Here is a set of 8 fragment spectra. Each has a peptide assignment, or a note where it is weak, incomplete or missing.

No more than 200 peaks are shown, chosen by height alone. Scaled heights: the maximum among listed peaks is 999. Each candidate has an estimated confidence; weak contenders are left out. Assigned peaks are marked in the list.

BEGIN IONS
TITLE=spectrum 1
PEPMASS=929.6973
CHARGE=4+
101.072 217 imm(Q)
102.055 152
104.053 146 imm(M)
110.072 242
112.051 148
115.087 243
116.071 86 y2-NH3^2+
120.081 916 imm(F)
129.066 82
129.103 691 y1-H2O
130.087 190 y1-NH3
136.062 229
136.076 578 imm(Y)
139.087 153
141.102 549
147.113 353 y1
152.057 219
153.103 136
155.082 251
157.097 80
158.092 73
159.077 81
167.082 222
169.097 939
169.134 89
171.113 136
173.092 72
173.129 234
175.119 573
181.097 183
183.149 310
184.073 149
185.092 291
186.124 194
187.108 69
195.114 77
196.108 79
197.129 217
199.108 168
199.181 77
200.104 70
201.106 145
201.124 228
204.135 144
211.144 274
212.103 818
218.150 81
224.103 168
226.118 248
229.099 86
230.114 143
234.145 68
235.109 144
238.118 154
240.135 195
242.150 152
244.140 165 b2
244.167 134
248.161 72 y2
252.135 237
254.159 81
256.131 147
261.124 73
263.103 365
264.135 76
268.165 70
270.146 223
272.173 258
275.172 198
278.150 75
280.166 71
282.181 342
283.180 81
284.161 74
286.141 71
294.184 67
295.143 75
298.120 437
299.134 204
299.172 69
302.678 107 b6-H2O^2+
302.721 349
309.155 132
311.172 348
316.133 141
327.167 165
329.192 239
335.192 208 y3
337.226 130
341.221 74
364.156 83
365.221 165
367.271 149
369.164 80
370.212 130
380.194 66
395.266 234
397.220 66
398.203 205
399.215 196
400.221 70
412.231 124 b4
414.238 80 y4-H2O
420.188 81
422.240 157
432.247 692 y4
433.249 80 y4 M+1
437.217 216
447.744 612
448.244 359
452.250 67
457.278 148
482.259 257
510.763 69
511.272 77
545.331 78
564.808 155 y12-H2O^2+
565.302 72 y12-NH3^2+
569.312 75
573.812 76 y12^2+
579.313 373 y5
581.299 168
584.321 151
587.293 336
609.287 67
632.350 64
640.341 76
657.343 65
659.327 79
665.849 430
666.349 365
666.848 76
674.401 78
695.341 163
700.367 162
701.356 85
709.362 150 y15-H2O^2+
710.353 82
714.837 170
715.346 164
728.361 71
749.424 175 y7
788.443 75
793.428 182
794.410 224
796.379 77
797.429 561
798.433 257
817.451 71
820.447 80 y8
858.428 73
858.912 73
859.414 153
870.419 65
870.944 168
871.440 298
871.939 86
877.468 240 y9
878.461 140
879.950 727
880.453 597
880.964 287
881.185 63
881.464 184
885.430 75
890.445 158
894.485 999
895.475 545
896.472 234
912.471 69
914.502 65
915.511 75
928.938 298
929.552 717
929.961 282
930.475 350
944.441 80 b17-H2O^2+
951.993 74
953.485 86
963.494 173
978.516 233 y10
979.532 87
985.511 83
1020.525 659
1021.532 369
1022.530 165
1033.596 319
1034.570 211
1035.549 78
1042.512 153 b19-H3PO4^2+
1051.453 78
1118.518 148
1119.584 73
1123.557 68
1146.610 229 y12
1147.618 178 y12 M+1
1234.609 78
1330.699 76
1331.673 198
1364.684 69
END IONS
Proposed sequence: SRPAPIT(ph)IS(ph)QPPTPQSSLYPMSAPATGAAVFPSTK picked at isotope +2
Assignment confidence: 20%
Competing matches: SRPAPITIS(ph)QPPT(ph)PQSSLYPMSAPATGAAVFPSTK picked at isotope +2 (15%); SRPAPITISQPPT(ph)PQSS(ph)LYPMSAPATGAAVFPSTK picked at isotope +2 (5%)
These differ only in where the modification sits.

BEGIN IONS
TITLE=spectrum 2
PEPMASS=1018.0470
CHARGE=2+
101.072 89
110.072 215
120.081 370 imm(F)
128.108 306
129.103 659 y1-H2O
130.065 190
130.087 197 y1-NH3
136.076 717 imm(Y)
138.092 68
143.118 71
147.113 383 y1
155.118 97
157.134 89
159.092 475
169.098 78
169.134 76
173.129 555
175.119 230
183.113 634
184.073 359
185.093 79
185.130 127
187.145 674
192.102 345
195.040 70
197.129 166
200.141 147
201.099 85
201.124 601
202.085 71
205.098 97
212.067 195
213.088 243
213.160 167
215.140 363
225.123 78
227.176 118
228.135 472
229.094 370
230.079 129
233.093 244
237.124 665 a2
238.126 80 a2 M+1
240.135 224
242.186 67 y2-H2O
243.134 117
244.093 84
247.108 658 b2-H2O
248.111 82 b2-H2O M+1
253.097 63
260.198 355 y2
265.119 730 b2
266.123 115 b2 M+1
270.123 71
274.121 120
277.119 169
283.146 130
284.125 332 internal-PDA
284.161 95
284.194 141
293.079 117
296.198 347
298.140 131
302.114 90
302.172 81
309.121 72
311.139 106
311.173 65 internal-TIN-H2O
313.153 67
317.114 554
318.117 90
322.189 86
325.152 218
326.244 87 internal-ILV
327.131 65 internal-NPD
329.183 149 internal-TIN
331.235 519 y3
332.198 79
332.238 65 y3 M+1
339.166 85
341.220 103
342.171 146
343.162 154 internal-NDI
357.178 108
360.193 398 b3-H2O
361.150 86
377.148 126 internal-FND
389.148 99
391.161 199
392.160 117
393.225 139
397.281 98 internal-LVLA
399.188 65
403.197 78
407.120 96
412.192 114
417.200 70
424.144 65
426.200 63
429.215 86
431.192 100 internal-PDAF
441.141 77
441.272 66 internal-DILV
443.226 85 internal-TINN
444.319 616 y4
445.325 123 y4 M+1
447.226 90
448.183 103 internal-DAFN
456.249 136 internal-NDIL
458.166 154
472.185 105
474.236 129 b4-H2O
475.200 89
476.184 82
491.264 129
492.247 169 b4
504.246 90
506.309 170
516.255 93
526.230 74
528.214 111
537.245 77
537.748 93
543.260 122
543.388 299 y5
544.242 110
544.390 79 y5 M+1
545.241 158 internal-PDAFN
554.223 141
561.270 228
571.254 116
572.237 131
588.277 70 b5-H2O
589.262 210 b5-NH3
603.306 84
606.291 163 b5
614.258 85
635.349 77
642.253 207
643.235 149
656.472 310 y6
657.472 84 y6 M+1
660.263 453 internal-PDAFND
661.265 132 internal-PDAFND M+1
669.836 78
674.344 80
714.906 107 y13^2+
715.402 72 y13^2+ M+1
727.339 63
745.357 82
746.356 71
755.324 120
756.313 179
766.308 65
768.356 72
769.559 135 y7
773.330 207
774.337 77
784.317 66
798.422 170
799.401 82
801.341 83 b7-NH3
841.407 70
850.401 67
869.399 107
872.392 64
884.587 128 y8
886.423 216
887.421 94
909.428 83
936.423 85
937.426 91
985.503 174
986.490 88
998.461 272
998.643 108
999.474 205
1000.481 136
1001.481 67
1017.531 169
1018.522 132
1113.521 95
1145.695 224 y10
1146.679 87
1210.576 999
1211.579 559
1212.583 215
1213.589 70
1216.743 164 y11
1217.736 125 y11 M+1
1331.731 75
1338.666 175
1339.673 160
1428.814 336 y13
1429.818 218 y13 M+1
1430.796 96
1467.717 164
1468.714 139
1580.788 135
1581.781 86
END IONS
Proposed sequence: YTINNPDAFNDILVLALK picked at isotope +1
Assignment confidence: 99%

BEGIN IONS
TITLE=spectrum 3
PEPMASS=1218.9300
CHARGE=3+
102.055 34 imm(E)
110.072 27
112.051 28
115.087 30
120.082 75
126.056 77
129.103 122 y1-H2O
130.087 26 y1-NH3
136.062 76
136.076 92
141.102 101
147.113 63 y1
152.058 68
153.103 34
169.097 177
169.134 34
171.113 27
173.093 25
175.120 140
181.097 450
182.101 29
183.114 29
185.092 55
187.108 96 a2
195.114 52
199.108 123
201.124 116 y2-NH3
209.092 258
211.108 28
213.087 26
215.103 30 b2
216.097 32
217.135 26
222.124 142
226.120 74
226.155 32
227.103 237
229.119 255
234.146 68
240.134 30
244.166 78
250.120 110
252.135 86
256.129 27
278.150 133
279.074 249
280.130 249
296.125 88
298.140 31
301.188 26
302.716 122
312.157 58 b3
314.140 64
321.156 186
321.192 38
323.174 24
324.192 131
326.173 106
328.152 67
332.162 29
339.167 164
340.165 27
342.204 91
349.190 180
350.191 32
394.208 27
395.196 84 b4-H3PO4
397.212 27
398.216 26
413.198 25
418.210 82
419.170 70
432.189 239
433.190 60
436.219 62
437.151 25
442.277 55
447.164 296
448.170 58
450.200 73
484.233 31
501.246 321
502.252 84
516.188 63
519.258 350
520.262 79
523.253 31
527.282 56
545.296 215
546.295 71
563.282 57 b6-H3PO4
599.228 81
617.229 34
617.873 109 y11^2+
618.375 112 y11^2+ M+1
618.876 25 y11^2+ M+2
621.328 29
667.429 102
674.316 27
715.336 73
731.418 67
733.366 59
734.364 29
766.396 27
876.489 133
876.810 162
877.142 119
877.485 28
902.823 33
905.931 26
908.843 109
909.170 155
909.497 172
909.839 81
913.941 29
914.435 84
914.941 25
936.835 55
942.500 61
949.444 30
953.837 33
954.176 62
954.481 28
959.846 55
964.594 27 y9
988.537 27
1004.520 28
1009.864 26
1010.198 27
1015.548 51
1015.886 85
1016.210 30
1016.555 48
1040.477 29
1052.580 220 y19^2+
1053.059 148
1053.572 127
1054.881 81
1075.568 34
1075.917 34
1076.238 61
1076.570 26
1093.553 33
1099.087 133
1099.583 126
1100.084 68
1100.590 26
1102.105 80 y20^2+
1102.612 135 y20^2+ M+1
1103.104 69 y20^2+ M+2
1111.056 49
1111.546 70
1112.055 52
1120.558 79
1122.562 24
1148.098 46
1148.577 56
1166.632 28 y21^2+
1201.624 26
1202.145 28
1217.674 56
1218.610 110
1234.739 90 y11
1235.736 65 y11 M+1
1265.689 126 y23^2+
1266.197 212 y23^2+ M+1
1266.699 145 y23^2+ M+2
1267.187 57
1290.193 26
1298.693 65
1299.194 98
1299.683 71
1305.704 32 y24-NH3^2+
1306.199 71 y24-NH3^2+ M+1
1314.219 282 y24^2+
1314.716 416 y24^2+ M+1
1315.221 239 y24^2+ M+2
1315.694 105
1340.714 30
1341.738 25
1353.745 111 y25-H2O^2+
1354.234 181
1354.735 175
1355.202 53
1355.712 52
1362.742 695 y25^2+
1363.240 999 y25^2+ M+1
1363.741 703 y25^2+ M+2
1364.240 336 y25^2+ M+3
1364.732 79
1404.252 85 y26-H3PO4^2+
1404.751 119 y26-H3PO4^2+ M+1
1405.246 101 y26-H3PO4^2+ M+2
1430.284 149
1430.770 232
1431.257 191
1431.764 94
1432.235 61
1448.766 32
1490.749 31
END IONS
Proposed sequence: DVPT(ph)PAST(ph)PPPTEVPETLVQSDNRPRPLVSPAK picked at isotope +2
Assignment confidence: 75%
Competing matches: DVPTPAS(ph)T(ph)PPPTEVPETLVQSDNRPRPLVSPAK picked at isotope +2 (10%); DVPT(ph)PAS(ph)TPPPTEVPETLVQSDNRPRPLVSPAK picked at isotope +2 (5%)
These differ only in where the modification sits.

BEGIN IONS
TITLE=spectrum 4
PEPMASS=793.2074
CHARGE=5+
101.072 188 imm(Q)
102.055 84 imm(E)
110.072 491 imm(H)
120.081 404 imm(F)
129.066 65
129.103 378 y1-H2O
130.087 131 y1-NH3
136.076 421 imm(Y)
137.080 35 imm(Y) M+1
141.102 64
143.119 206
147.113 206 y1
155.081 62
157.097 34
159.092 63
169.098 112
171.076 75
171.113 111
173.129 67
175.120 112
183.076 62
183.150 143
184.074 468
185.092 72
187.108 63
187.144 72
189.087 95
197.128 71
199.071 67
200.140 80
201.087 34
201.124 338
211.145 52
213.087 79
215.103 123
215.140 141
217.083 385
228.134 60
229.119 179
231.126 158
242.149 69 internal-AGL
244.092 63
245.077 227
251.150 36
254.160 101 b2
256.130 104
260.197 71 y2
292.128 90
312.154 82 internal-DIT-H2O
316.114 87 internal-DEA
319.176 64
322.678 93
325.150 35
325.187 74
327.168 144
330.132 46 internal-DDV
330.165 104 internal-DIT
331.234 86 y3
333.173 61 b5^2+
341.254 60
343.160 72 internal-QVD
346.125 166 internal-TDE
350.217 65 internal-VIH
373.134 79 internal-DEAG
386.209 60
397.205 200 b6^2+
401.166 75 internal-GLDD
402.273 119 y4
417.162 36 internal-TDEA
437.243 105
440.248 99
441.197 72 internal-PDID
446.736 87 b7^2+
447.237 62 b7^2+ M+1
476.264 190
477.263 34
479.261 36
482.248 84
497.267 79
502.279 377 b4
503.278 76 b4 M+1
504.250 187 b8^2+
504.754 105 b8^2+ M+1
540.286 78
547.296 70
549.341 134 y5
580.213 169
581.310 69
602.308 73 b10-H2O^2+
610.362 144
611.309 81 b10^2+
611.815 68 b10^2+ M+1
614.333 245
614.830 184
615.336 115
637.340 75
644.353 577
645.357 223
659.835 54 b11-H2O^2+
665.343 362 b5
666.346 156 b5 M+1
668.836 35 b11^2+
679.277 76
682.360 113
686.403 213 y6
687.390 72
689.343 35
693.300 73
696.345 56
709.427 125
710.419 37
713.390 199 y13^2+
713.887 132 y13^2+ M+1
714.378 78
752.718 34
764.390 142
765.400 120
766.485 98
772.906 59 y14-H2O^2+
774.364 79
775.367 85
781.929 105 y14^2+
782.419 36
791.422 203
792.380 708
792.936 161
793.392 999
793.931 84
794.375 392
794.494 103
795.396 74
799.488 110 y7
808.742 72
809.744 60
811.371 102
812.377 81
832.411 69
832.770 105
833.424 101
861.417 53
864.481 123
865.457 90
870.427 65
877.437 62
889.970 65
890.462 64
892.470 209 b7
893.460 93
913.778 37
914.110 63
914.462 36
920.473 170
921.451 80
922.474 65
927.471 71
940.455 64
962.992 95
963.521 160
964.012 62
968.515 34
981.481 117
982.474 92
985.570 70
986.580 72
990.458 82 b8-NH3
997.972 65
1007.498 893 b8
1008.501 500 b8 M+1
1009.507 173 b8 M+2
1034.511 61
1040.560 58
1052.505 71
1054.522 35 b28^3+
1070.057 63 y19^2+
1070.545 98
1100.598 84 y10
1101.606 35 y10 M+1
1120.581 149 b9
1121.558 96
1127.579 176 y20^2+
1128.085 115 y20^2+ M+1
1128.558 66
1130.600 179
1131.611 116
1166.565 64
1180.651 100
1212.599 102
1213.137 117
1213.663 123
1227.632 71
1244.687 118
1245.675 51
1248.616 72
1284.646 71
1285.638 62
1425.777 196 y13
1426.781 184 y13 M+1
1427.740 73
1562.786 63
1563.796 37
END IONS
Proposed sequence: RPTFYQVDITDEAGLDDVFSKHPDIDSVIHFAALK picked at isotope +2
Assignment confidence: 99%

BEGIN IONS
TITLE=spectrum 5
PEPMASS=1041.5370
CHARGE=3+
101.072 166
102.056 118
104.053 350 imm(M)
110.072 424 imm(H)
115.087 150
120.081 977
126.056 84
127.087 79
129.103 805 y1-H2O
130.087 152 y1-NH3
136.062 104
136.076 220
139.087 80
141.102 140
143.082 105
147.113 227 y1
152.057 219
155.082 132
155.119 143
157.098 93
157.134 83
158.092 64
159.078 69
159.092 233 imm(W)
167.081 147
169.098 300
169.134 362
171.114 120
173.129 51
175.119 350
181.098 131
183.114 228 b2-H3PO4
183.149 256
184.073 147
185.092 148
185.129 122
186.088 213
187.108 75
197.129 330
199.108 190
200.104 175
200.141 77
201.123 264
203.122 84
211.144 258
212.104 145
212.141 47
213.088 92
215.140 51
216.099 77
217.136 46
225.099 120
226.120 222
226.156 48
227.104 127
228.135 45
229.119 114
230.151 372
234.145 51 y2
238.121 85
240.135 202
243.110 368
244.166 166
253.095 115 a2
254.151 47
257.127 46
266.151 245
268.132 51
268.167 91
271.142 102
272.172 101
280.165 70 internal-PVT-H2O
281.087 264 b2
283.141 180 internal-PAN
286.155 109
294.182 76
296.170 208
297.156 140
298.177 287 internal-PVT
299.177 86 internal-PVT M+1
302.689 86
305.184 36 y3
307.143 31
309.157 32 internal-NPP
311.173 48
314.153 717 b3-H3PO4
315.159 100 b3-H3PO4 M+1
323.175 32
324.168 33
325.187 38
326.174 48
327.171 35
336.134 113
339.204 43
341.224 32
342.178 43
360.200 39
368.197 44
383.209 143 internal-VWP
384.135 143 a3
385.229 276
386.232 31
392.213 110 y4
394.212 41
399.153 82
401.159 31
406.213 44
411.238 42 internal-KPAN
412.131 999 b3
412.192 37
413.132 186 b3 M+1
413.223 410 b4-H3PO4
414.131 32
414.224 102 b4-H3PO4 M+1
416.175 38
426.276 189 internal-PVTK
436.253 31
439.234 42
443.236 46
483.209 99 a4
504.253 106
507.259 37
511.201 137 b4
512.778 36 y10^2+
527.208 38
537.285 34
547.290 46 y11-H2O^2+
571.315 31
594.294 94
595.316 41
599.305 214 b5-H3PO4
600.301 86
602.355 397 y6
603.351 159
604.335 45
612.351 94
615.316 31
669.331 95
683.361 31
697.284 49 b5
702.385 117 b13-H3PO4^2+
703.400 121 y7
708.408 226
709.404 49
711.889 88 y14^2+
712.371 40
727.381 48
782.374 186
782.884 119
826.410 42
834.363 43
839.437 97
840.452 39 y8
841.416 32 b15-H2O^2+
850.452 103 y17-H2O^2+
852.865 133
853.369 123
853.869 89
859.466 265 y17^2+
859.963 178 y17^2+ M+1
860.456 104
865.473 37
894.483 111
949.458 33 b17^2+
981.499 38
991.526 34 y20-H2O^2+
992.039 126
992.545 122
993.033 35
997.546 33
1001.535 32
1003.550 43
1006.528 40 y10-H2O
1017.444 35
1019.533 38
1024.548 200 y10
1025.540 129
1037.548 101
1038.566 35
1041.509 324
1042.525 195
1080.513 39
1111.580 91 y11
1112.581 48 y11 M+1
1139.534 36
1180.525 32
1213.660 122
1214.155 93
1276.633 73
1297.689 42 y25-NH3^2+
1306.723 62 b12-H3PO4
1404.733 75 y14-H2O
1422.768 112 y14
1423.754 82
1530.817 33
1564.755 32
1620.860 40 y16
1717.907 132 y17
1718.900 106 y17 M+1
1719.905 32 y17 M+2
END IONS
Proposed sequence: S(ph)LMVWPVTKPANPPTPTLSPSHTPLSASK picked at isotope +1
Assignment confidence: 75%
Competing matches: S(ph)LMVWPVTKPAN(deam)PPTPTLSPSHTPLSASK (15%)
The extra dalton could be deamidation or an isotope peak.

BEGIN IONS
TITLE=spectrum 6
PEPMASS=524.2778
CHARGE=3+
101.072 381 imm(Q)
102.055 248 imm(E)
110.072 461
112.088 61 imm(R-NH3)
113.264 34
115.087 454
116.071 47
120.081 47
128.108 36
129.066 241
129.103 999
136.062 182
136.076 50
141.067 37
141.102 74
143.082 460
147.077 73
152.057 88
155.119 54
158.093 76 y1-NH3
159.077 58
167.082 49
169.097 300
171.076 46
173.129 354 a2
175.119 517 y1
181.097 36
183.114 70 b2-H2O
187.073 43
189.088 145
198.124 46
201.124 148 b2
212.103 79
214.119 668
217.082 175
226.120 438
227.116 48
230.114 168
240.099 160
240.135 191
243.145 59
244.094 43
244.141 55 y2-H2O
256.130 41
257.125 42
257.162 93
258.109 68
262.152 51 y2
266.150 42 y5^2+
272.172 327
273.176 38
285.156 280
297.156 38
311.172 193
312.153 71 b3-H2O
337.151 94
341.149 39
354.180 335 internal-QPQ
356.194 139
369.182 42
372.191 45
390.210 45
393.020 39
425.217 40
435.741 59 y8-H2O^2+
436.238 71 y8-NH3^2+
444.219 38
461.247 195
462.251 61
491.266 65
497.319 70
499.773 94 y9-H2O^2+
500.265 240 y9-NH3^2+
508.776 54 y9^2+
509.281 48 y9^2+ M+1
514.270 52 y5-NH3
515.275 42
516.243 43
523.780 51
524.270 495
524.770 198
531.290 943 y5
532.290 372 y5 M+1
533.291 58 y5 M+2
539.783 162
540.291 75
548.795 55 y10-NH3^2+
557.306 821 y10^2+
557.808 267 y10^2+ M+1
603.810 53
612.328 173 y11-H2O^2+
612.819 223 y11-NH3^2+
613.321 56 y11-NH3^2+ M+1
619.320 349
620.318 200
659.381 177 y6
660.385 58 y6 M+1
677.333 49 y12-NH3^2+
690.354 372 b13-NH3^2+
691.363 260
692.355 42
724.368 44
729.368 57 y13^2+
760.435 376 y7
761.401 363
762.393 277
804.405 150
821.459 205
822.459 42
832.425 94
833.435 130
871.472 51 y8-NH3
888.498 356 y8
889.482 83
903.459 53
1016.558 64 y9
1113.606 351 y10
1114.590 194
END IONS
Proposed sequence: LSEQPQQTKPTASR
Assignment confidence: 99%

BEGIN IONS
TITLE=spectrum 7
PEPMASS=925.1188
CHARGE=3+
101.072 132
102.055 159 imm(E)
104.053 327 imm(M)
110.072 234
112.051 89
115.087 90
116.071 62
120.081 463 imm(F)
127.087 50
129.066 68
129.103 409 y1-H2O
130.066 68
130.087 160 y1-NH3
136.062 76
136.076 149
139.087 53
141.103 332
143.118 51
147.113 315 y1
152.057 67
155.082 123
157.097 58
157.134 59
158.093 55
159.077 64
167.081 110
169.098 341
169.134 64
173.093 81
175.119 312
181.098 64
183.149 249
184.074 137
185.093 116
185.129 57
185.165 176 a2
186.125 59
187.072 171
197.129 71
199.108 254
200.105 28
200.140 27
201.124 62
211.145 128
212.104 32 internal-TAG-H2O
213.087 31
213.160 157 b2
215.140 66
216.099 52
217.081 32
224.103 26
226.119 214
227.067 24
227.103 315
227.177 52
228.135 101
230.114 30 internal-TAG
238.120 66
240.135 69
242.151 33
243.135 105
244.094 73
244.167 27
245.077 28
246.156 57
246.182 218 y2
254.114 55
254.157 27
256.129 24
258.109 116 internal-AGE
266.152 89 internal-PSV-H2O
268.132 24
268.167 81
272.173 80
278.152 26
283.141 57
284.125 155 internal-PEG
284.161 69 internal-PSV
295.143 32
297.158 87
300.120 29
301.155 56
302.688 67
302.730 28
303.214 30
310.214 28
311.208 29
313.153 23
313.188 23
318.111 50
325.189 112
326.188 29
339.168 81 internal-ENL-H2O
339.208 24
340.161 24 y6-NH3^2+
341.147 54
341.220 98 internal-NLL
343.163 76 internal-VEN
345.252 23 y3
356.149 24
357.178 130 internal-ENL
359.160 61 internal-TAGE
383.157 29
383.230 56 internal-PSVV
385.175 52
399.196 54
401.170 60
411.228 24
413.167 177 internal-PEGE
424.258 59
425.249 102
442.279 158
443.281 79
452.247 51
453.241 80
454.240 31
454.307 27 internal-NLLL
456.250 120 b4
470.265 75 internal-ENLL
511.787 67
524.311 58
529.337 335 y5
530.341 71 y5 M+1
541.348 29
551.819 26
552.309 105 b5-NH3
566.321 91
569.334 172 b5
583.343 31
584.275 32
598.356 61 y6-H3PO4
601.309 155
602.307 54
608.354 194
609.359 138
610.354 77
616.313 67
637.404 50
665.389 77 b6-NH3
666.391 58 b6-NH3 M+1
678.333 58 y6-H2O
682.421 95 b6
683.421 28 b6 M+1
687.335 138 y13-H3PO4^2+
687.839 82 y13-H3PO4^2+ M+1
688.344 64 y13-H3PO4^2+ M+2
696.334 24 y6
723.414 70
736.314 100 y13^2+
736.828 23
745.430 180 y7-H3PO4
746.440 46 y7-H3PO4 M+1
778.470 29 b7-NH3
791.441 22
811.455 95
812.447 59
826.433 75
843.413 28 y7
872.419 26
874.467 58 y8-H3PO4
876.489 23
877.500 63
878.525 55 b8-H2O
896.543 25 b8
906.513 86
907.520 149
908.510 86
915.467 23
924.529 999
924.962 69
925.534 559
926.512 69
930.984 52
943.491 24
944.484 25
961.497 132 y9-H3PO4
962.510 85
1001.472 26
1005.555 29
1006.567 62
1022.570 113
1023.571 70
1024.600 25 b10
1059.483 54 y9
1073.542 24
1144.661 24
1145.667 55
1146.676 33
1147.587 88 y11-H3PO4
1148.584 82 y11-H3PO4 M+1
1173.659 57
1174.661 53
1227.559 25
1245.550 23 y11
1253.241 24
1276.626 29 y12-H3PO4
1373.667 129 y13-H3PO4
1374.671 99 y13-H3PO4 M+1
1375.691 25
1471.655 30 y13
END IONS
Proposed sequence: IVENLLLTAGEM(ox)PEGESEFS(ph)PSVVK picked at isotope +2
Assignment confidence: 90%

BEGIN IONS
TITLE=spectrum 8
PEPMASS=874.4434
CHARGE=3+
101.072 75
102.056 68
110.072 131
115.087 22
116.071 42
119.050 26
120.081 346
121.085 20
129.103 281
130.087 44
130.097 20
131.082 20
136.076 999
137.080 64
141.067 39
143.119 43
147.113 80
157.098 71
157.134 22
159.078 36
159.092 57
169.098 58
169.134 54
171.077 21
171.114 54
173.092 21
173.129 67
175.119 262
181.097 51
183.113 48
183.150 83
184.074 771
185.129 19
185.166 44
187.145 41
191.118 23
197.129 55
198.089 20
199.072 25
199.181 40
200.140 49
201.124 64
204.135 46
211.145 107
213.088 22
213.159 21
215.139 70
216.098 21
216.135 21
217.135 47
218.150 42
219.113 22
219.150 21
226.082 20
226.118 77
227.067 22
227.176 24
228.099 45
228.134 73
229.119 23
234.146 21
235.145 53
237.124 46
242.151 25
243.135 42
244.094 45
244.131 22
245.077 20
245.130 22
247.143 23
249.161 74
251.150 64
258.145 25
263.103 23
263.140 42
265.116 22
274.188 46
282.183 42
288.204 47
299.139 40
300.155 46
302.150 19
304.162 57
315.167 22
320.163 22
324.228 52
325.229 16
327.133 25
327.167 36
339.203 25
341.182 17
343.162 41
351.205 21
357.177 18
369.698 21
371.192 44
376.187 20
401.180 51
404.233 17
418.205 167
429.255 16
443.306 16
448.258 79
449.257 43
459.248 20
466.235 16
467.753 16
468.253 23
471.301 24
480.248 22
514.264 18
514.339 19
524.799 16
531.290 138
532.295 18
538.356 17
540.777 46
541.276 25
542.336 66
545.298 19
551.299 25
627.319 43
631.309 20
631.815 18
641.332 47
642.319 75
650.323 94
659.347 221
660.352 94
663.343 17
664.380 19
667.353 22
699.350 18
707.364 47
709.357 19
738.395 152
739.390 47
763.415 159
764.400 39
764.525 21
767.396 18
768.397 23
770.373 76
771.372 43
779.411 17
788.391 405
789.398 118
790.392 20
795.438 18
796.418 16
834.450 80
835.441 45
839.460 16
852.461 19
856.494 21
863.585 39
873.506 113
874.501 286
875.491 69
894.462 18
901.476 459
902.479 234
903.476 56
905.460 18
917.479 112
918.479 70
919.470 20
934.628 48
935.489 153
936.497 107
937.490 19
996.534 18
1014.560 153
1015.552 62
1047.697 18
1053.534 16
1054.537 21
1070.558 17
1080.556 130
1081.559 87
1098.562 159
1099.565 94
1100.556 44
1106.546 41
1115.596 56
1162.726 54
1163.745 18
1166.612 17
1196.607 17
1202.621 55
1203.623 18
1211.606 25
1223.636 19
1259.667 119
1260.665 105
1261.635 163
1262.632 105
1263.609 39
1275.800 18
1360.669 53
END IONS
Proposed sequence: not identified

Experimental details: The sample was sourced from Neurospora crassa. The sample was digested using trypsin. Spectra from Q Exactive.